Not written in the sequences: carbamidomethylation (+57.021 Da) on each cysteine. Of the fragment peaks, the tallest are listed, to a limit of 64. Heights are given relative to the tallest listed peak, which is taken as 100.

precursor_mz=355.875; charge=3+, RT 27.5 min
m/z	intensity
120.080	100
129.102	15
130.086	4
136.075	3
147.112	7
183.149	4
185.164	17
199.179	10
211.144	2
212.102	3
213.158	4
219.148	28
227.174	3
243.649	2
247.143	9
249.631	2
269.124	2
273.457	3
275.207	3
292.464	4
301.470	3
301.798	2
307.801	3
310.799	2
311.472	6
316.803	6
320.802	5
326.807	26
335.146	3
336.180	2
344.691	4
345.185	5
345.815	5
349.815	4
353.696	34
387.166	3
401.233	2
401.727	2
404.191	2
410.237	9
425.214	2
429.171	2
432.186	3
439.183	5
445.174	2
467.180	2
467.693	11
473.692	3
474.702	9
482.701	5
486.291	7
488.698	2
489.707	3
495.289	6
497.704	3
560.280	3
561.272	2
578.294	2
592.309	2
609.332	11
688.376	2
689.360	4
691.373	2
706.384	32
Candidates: {"FVLPNGYKK": "firm"}
PTMs: none; Molecular formula: C52H80N12O12; Monoisotopic mass: 1064.6019 Da; Bond coverage: 6 of 8; Protein: 60S ribosomal protein L32 (rpl-32, Q22716); Position in protein: 67-75; Measured neutral mass: 1064.603 Da; Order taken from the database: F1-V2, G6-Y7
Annotation:
120.080  immonium F
129.102  y1-H2O
130.086  y1-NH3
136.075  immonium Y
147.112  y1
183.149  int(LP-CO)
185.164  int(VL-CO)
211.144  int(LP)
212.102  int(PN)
213.158  int(VL)
219.148  a2
247.143  b2
269.124  int(PNG)
275.207  y2
345.185  y6-NH3++
353.696  y6++
401.727  y7-NH3++
410.237  y7++
432.186  int(PNGY)
495.289  y4
560.280  int(PNGYK)
592.309  y5-NH3
609.332  y5
689.360  y6-NH3
706.384  y6

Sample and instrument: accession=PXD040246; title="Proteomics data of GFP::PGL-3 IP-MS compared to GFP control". Taxonomy: Caenorhabditis elegans. Sample details: material: embryos; treatment: heat stress (26 °C); extract: GFP-Trap immunoprecipitation. Enzyme: trypsin. For these measurements the instrument was Orbitrap Exploris 480 and fragmentation was done by HCD.